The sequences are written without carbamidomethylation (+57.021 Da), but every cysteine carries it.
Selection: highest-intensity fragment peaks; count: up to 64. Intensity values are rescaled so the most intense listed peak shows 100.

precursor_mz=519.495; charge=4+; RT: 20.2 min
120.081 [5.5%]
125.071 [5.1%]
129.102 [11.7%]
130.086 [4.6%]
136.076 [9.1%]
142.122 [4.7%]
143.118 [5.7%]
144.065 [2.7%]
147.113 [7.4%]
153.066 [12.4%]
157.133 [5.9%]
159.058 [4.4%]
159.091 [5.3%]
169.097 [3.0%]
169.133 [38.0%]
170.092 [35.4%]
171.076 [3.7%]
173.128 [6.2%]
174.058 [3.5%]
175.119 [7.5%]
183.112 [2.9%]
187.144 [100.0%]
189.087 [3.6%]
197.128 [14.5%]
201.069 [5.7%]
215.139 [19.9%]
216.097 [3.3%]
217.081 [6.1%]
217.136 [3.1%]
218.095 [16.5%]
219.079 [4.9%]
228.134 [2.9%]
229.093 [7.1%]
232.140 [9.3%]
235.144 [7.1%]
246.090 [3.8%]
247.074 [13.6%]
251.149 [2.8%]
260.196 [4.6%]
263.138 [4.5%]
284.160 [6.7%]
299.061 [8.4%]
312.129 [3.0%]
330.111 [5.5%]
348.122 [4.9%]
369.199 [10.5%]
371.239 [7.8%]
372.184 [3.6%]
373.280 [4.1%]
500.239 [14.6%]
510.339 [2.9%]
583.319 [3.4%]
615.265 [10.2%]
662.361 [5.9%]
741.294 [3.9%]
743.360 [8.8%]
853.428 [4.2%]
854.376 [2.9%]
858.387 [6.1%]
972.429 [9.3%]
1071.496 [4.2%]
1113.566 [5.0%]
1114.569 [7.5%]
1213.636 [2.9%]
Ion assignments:
175.119 y1 +R
232.140 y2 +G
369.199 y3 +H
500.239 y4 +M
615.265 y5 +D
743.360 y6 +K
372.184 y6 2+
858.387 y7 +D
972.429 y8 +N
1071.496 y9 +V
215.139 b2 +TL
197.128 b2-H2O
187.144 a2
330.111 internal MDT-H2O
348.122 internal MDT
Interpretation: TLMDTINNTVNDKDMHGR
ID confidence: high
Mods: none
Formula: C83H139N27O31S2
Matched intensity: 41%
Bond coverage: 10 of 17
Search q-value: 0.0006
Measured neutral mass: 2073.951 Da

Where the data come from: The study's record names Candidatus Kuenenia stuttgartensis and Candidatus Brocadia sapporoensis. Conditions of this sample: material: enrichment culture biomass. Protease: trypsin. Instrument: Q Exactive (fragmentation by HCD).